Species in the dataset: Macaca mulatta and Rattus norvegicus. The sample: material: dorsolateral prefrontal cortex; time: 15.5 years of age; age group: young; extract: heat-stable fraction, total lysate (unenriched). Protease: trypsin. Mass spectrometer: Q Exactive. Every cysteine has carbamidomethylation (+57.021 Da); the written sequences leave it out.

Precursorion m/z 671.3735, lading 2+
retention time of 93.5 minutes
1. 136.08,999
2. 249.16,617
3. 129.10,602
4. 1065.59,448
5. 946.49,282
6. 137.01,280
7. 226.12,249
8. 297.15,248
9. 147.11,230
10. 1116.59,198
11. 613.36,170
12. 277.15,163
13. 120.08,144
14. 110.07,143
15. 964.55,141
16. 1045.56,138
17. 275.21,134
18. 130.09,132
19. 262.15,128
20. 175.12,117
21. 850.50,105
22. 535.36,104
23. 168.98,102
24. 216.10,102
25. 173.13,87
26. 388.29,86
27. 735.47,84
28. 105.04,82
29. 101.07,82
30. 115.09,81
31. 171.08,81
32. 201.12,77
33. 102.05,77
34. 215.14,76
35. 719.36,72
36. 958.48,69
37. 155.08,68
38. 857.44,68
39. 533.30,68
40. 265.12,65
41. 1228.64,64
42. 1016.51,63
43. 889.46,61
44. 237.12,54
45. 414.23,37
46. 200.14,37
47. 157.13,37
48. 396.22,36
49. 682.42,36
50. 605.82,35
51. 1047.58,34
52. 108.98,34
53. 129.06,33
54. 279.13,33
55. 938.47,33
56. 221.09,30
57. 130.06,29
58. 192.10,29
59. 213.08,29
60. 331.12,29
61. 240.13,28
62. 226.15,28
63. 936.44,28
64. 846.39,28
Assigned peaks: y1 +K 147.11 | y2 +K 275.21 | y3 +L 388.29 | y4 +F 535.36 | y6 +SI 735.47 | y7 +D 850.50 | y8 +N 964.55 | y9 +T 1065.59 | y9^2+ 533.30 | y10 +Y 1228.64 | b2 +LY 277.15 | y1-H2O 129.10 | y1-NH3 130.09 | y9-H2O 1047.58 | y10-H2O^2+ 605.82 | b8-H2O 936.44 | a2 249.16 | int. SI-CO 173.13 | int. SI 201.12 | int. TN 216.10 | int. YT-CO 237.12 | int. YT 265.12 | int. TND 331.12 | immonium F 120.08 | immonium Y 136.08
Assignment: LYTNDSIFLKK
Confidence in the match: 99%
Mods: none | Monoisotopic mass: 1340.7340 Da | Matched intensity: 57%